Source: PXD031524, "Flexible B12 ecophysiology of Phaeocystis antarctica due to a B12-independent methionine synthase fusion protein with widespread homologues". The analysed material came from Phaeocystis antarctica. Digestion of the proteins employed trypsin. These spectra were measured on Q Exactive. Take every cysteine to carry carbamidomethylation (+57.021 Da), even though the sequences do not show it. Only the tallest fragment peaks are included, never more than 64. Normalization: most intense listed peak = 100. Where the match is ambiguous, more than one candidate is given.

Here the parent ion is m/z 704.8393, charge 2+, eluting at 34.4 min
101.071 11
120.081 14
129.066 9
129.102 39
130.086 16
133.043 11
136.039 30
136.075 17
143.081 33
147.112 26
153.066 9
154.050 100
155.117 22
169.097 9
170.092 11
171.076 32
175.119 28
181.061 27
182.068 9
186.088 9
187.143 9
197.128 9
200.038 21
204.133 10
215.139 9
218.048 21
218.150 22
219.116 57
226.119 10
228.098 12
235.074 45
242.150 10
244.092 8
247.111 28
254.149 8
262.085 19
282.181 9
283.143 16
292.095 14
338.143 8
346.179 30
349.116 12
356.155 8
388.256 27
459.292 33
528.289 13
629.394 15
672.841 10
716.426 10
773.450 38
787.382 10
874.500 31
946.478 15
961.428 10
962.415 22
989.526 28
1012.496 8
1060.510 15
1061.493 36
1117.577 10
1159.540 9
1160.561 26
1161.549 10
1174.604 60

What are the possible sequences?
SM(+15.99)GGADTGSGIAGLAK (0.99)

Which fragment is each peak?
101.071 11 ?
120.081 14 ?
129.066 9 ?
129.102 39 y1-H2O
130.086 16 y1-NH3
133.043 11 ?
136.039 30 ?
136.075 17 ?
143.081 33 ?
147.112 26 y1
153.066 9 ?
154.050 100 ?
155.117 22 ?
169.097 9 ?
170.092 11 ?
171.076 32 b2-CH4SO
175.119 28 ?
181.061 27 ?
182.068 9 ?
186.088 9 GGA internal
187.143 9 ?
197.128 9 ?
200.038 21 ?
204.133 10 ?
215.139 9 ?
218.048 21 ?
218.150 22 y2
219.116 57 ?
226.119 10 ?
228.098 12 b3-CH4SO
235.074 45 b2
242.150 10 GIA internal
244.092 8 GAD internal
247.111 28 ?
254.149 8 ?
262.085 19 M(+15.99)GG internal
282.181 9 ?
283.143 16 ?
292.095 14 b3
338.143 8 ?
346.179 30 ?
349.116 12 b4
356.155 8 b5-CH4SO
388.256 27 y4
459.292 33 y5
528.289 13 ?
629.394 15 y7
672.841 10 p-CH4SO^2+
716.426 10 y8
773.450 38 y9
787.382 10 ?
874.500 31 y10
946.478 15 ?
961.428 10 ?
962.415 22 ?
989.526 28 y11
1012.496 8 ?
1060.510 15 ?
1061.493 36 ?
1117.577 10 y13
1159.540 9 ?
1160.561 26 ?
1161.549 10 ?
1174.604 60 y14

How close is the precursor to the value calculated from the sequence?
The calculated m/z comes out at 704.8405, for an error of -1.7 ppm.

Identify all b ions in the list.
b2, b3 and b4.

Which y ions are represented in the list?
y1, y2, y4, y5, y7, y8, y9, y10, y11, y13 and y14.

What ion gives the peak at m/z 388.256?
For m/z 388.256, the assignment is y4: the last 4 residues (GLAK), charge 1+.